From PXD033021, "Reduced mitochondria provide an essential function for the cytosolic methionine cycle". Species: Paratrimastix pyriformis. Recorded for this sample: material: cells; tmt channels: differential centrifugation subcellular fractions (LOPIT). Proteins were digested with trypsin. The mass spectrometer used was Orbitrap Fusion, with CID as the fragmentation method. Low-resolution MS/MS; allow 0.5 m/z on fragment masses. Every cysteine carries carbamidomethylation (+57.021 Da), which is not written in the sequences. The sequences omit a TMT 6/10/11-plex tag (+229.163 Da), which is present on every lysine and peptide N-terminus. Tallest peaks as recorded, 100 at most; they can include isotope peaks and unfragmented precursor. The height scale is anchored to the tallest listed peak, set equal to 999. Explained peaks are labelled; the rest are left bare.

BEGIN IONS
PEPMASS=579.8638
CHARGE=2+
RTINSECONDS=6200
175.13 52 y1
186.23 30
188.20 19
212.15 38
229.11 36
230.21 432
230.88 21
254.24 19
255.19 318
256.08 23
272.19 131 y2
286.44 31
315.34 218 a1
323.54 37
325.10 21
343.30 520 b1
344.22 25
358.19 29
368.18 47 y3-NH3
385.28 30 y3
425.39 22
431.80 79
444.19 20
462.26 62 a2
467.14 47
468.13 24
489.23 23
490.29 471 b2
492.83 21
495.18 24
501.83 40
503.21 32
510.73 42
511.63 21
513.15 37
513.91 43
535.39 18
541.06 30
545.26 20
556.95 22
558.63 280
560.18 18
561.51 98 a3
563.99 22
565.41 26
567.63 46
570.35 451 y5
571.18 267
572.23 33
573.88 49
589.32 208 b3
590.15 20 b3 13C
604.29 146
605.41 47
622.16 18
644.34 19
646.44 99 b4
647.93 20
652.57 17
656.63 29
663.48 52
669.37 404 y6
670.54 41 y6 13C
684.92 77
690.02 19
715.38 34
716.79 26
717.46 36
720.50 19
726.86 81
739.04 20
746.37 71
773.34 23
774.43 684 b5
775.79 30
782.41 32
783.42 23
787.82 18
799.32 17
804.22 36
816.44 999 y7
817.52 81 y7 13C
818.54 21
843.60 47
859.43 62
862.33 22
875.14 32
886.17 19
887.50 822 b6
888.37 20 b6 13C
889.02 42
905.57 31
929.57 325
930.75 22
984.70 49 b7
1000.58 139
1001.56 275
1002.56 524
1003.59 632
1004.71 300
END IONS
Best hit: LFVGQLPR - very high
Mass error: +0.6 ppm
Matched intensity: 49%
Bond coverage: 7 of 7
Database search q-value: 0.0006
Taxon: Paratrimastix pyriformis
Residues the ladder does not order: none